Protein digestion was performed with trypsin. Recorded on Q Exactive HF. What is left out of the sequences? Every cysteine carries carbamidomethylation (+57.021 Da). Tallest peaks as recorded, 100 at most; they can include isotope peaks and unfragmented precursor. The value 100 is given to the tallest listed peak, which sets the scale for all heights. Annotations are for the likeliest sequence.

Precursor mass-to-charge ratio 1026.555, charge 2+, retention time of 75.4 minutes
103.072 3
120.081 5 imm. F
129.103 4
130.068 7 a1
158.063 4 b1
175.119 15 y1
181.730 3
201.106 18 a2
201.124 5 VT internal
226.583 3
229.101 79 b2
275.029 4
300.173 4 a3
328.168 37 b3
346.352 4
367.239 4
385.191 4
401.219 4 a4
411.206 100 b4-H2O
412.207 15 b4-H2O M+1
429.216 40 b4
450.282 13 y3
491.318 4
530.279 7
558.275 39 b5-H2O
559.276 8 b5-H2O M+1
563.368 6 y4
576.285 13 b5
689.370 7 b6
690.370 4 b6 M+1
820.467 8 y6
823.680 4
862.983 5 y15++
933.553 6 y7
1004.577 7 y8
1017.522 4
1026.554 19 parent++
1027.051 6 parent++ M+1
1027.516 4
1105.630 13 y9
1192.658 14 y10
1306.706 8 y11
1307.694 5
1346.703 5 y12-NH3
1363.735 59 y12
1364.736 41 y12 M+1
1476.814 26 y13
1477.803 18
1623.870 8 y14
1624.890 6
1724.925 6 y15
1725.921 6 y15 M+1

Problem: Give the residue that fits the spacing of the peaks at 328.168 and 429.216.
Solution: The residue matching the gap of 101.048 is threonine (T), residue mass 101.048.

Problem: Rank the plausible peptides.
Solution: (+26.02)-MAVTFIGNSTAIQELFKR
Match confidence: probable, 90%

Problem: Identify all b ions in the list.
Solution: b1, b2, b3, b4, b5 and b6.

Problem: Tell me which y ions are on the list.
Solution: y1, y3, y4, y6, y7, y8, y9, y10, y11, y12, y13, y14 and y15.